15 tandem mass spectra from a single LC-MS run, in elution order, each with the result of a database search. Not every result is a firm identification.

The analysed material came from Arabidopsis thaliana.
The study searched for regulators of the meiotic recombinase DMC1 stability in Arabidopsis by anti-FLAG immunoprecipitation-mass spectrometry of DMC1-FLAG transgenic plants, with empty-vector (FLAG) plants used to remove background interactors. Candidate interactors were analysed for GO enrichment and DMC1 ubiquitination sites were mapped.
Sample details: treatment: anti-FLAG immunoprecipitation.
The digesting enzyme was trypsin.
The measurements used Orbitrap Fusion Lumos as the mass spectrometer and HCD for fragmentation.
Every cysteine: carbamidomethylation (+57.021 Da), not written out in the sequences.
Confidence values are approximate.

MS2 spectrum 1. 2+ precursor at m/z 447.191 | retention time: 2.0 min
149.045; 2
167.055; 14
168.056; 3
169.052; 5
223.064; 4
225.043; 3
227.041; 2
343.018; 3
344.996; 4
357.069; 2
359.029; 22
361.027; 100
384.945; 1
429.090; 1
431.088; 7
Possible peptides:
1. SSEYHDR | 60%
Peaks accounted for: no assignments

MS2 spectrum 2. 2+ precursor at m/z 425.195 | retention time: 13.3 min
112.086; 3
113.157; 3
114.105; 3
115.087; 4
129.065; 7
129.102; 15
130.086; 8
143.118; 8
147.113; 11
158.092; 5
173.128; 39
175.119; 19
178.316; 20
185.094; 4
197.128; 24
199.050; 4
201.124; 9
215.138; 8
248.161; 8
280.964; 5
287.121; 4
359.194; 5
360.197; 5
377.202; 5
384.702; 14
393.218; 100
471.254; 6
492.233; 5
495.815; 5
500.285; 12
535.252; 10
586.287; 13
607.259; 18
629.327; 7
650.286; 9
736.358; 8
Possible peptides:
1. EIDDETK | 99%
Peaks accounted for: 607.259 (y5) | 129.102 (y1-18) | 147.113 (y1) | 130.086 (y1-17) | 248.161 (y2) | 215.138 (a2) | 492.233 (y4) | 377.202 (y3) | 359.194 (y3-18)

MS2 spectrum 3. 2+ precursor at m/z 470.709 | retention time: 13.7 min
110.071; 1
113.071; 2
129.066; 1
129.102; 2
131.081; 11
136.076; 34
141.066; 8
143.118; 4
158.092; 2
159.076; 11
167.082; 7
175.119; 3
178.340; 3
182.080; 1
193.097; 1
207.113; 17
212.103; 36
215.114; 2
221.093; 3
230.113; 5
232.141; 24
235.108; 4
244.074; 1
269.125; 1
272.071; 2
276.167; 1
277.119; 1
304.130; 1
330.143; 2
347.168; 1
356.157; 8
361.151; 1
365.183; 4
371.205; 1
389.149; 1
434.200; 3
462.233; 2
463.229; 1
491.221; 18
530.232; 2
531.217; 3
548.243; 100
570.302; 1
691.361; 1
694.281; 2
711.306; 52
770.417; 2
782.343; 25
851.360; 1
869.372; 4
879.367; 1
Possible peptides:
1. ASAYGGSDGR | 99%
Peaks accounted for: 548.243 (y6) | 711.306 (y7) | 212.103 (b3-18) | 136.076 (imm(Y)) | 782.343 (y8) | 232.141 (y2) | 491.221 (y5) | 207.113 (AY-28 internal) | 159.076 (b2) | 131.081 (a2) | 141.066 (b2-18) | 356.157 (y7^2) | 230.113 (b3) | 235.108 (AY internal) | 869.372 (y9) | 531.217 (y6-17) | 221.093 (YG internal) | 175.119 (y1) | 434.200 (y4) | 694.281 (y7-17) | 158.092 (y1-17) | 330.143 (y3-17) | 530.232 (y6-18) | 215.114 (y2-17) | 347.168 (y3) | 193.097 (YG-28 internal) | 851.360 (y9-18)

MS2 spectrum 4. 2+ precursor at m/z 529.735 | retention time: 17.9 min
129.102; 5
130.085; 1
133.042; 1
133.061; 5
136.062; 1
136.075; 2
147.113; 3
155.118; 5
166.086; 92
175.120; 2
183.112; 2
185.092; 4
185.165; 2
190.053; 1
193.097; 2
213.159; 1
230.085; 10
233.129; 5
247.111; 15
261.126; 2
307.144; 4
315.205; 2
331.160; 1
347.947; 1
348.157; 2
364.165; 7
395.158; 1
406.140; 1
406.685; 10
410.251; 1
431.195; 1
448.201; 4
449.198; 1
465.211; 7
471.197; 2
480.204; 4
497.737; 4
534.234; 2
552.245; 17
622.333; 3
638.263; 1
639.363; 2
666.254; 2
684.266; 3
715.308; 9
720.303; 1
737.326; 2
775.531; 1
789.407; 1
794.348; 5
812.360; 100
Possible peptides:
1. VM[Oxidation]PYSTGCK | 99%
Peaks accounted for: 812.360 (y7) | 552.245 (y5) | 247.111 (b2) | 406.685 (y7^2) | 715.308 (y6) | 465.211 (y4) | 364.165 (y3) | 794.348 (y7-18) | 233.129 (PY-28 internal) | 129.102 (y1-18) | 307.144 (y2) | 448.201 (y8-64^2) | 480.204 (y8^2) | 497.737 (precursor-64^2) | 147.113 (y1) | 183.112 (b2-64) | 348.157 (PYS internal) | 261.126 (PY internal) | 136.075 (imm(Y)) | 666.254 (PYSTGC internal) | 471.197 (y8-18^2) | 534.234 (y5-18) | 406.140 (STGC internal) | 130.085 (y1-17) | 133.042 (imm(C(cam)))

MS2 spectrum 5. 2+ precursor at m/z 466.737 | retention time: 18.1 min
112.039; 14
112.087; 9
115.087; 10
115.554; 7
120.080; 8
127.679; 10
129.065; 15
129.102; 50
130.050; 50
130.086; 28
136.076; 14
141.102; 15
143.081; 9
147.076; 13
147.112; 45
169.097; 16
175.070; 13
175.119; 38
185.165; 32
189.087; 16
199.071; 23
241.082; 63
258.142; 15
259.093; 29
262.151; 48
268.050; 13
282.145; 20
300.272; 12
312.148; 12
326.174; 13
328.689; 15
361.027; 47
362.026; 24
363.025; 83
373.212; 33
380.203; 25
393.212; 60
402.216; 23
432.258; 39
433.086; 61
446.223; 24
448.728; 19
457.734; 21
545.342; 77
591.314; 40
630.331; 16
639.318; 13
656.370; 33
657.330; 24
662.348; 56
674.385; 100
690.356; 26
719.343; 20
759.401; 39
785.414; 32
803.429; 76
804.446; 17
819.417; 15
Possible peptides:
1. [Acetyl]-SEEIREK | 85%
2. EEEIERK | 10%
Peaks accounted for under the best match: 674.385 (y5) | 545.342 (y4) | 803.429 (y6) | 241.082 (b2-18) | 393.212 (y6-18^2) | 129.102 (y1-18) | 130.050 (b1) | 147.112 (y1) | 432.258 (y3) | 656.370 (y5-18) | 785.414 (y6-18) | 259.093 (b2) | 130.086 (y1-17) | 402.216 (y6^2) | 457.734 (precursor-18^2) | 328.689 (y5-18^2) | 258.142 (y2-18) | 639.318 (b5-18) | 112.087 (imm(R-17))

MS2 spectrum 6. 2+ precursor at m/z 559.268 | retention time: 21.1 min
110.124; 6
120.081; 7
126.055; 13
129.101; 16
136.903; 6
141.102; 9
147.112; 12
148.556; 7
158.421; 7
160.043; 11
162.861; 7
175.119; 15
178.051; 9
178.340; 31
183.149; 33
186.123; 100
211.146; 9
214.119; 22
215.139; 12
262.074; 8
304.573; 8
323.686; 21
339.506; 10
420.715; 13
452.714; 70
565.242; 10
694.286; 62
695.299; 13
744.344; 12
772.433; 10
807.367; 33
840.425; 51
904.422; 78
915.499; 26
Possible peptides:
1. NVPIEEM[Oxidation]NR | 99%
Peaks accounted for: 186.123 (a2) | 904.422 (y7) | 452.714 (y7^2) | 694.286 (y5) | 840.425 (y7-64) | 807.367 (y6) | 183.149 (PI-28 internal) | 214.119 (b2) | 175.119 (y1) | 420.715 (y7-64^2) | 565.242 (y4) | 211.146 (PI internal)

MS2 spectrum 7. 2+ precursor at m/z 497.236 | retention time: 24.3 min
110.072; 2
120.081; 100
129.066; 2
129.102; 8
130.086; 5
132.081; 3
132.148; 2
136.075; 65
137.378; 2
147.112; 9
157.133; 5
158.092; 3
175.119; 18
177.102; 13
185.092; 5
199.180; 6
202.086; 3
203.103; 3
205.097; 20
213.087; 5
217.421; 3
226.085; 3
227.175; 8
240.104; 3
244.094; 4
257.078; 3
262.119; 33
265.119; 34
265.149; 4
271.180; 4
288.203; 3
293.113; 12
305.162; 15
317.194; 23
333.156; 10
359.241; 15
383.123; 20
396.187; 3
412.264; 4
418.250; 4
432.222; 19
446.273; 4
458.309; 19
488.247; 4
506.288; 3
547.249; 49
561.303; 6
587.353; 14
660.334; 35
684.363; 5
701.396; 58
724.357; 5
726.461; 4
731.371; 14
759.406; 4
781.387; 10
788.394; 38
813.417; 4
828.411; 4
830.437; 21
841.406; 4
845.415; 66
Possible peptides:
1. DPGYDASLR | 90%
Peaks accounted for: 136.075 (imm(Y)) | 175.119 (y1) | 781.387 (y7) | 561.303 (y5) | 185.092 (a2) | 724.357 (y6) | 213.087 (b2) | 446.273 (y4) | 271.180 (y2-17) | 288.203 (y2) | 158.092 (y1-17)
Probable co-eluting peptide: FGGAIDDAAR (2+, m/z 496.74): 205.097 (b2) | 262.119 (b3) | 317.194 (y3) | 333.156 (b4) | 432.222 (y4) | 547.249 (y5) | 660.334 (y6) | 731.371 (y7) | 788.394 (y8) | 845.415 (y9)

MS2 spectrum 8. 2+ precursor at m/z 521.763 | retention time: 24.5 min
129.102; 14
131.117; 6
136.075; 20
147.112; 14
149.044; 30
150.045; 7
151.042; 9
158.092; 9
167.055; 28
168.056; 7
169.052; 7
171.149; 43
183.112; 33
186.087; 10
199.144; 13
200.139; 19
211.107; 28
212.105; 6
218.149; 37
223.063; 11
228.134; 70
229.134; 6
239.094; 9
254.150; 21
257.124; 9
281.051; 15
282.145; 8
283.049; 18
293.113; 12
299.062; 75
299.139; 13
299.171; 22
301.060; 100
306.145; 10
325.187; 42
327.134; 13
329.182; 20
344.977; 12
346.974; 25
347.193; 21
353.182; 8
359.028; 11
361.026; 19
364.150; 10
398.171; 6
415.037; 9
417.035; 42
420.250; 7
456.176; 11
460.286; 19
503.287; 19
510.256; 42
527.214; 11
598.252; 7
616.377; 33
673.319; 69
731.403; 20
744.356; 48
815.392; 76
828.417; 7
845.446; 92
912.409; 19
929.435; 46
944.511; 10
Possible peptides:
1. LNAAYYEAK | 99%
Peaks accounted for: 815.392 (y7) | 228.134 (b2) | 673.319 (y5) | 744.356 (y6) | 929.435 (y8) | 510.256 (y4) | 218.149 (y2) | 211.107 (b2-17) | 299.171 (b3) | 347.193 (y3) | 136.075 (imm(Y)) | 329.182 (y3-18) | 200.139 (a2) | 912.409 (y8-17) | 129.102 (y1-18) | 147.112 (y1) | 527.214 (AYYE internal) | 456.176 (YYE internal) | 306.145 (AAY internal) | 364.150 (YEA internal) | 257.124 (NAA internal) | 282.145 (b3-17) | 353.182 (b4-17) | 398.171 (AYY internal)

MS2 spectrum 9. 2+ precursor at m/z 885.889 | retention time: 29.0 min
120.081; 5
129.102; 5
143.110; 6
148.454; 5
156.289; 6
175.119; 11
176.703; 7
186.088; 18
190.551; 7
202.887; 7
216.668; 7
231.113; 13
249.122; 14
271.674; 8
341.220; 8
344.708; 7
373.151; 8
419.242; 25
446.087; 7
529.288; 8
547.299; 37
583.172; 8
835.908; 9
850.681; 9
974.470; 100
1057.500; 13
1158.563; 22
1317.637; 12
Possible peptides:
1. EFNGTTM[Oxidation]PNTDQPFR | 90%
Peaks accounted for: 974.470 (y8) | 547.299 (y4) | 419.242 (y3) | 249.122 (a2) | 1057.500 (y9-64) | 175.119 (y1) | 529.288 (y4-18) | 373.151 (b3-18) | 120.081 (imm(F))

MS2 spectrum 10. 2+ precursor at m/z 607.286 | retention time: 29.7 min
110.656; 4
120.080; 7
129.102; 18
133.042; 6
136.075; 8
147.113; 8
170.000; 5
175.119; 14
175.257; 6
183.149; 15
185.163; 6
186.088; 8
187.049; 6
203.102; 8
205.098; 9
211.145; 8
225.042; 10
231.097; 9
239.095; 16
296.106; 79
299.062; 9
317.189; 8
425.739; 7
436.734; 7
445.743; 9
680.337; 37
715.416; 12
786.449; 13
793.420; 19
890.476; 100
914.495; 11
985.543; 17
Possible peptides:
1. CYPLSASPYR | 90%
Peaks accounted for: 890.476 (y8) | 296.106 (a2) | 680.337 (y6) | 793.420 (y7) | 183.149 (PL-28 internal) | 175.119 (y1) | 445.743 (y8^2) | 211.145 (PL internal) | 136.075 (imm(Y)) | 436.734 (y8-18^2) | 133.042 (a1)

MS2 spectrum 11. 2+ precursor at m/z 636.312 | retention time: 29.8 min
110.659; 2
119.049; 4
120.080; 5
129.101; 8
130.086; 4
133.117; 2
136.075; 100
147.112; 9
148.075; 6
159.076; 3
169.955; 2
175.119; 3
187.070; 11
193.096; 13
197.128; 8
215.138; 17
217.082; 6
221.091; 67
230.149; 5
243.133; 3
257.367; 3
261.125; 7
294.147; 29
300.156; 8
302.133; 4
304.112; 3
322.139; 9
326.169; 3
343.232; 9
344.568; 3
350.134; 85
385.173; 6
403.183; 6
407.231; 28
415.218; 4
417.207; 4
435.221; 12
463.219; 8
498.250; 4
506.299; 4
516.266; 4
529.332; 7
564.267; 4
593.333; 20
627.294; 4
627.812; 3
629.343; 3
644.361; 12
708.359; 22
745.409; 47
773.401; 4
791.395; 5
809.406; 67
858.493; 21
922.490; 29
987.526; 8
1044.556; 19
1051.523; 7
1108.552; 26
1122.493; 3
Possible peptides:
1. YGEITDSVIM[Oxidation]K | 99%
Peaks accounted for: 136.075 (imm(Y)) | 350.134 (b3) | 809.406 (y7) | 221.091 (b2) | 745.409 (y7-64) | 294.147 (y2) | 922.490 (y8) | 407.231 (y3) | 1108.552 (y10) | 708.359 (y6) | 858.493 (y8-64) | 593.333 (y5) | 1044.556 (y10-64) | 215.138 (IT internal) | 193.096 (a2) | 644.361 (y6-64) | 435.221 (a4) | 187.070 (GE internal) | 322.139 (a3) | 147.112 (y1) | 343.232 (y3-64) | 129.101 (y1-18) | 463.219 (b4) | 197.128 (IT-18 internal) | 300.156 (GEI internal) | 261.125 (IM[Oxidation] internal) | 1051.523 (y9) | 529.332 (y5-64) | 403.183 (TDSV internal) | 217.082 (TD internal) | 230.149 (y2-64) | 791.395 (y7-18) | 130.086 (y1-17) | 415.218 (DSVI internal) | 506.299 (y4) | 564.267 (b5) | 302.133 (DSV internal) | 243.133 (EI internal) | 304.112 (TDS internal) | 159.076 (GE-28 internal)

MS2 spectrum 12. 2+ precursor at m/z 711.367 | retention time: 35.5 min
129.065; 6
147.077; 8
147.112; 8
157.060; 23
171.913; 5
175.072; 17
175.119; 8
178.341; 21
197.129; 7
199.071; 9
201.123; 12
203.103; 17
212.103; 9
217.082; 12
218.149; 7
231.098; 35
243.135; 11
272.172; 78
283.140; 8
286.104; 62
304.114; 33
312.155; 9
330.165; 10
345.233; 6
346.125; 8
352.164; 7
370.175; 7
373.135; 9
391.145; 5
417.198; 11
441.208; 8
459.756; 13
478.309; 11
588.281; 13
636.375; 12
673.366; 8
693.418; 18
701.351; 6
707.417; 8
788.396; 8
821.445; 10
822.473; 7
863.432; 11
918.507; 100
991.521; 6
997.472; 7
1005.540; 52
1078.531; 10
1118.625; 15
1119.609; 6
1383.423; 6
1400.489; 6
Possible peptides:
1. SSELSPNASAFLAK | 99%
Peaks accounted for: 918.507 (y9) | 286.104 (b3-18) | 1005.540 (y10) | 304.114 (b3) | 157.060 (b2-18) | 175.072 (b2) | 1118.625 (y11) | 459.756 (y9^2) | 588.281 (PNASAF internal) | 217.082 (SE internal) | 201.123 (y2-17) | 636.375 (y6) | 417.198 (b4) | 243.135 (EL internal) | 478.309 (y4) | 330.165 (SEL internal) | 821.445 (y8) | 212.103 (PN internal) | 312.155 (SEL-18 internal) | 199.071 (SE-18 internal) | 707.417 (y7) | 283.140 (PNA internal) | 147.112 (y1) | 441.208 (PNASA internal) | 147.077 (a2) | 370.175 (SPNA internal) | 218.149 (y2)

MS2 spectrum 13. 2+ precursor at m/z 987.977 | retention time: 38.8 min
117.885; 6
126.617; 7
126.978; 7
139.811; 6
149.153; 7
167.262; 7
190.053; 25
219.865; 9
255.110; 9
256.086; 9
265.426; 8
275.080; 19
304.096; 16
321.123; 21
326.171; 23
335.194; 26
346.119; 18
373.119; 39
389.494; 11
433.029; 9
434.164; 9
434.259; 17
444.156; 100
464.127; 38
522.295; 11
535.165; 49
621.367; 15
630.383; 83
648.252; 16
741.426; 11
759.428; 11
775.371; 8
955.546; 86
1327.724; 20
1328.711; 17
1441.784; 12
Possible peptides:
1. [Acetyl]-M[Oxidation]NCAISGEVPVEPVVSTK | 99%
Peaks accounted for: 955.546 (y9) | 630.383 (y6) | 535.165 (b4) | 464.127 (b3) | 335.194 (y3) | 190.053 (b1) | 326.171 (EVP internal) | 1327.724 (y13) | 275.080 (NC internal) | 346.119 (NCA internal) | 434.259 (y4) | 304.096 (b2) | 648.252 (b5) | 759.428 (y7) | 741.426 (y7-18) | 522.295 (PVEPV internal)

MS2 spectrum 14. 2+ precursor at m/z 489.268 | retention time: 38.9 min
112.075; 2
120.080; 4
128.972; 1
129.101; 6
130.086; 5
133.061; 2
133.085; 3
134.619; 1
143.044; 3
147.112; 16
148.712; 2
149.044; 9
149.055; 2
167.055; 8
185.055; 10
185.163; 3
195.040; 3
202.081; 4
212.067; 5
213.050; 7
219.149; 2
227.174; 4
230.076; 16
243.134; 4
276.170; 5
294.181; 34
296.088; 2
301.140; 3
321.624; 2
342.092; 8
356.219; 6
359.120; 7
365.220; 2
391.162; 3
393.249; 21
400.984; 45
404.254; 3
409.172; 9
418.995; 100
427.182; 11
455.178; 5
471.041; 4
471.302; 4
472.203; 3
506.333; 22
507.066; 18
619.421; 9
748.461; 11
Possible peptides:
1. ENDIIFVK | 85%
2. ENDIIVFK | 10%
Peaks accounted for under the best match: 506.333 (y4) | 393.249 (y3) | 147.112 (y1) | 619.421 (y5) | 342.092 (b3-17) | 359.120 (b3) | 129.101 (y1-18) | 455.178 (b4-17) | 130.086 (y1-17) | 120.080 (imm(F)) | 472.203 (b4)

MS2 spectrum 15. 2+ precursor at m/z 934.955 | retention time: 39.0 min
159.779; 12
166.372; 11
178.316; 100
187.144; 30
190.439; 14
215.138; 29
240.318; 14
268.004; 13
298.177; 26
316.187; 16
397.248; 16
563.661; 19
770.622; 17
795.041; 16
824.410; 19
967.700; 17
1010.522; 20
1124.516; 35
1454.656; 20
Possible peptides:
1. TITVCAVDNAAM[Oxidation]SALTSK | 90%
Peaks accounted for: 1124.516 (y11) | 187.144 (a2) | 215.138 (b2) | 298.177 (b3-18) | 1454.656 (y14) | 824.410 (y8) | 397.248 (b4-18) | 316.187 (b3)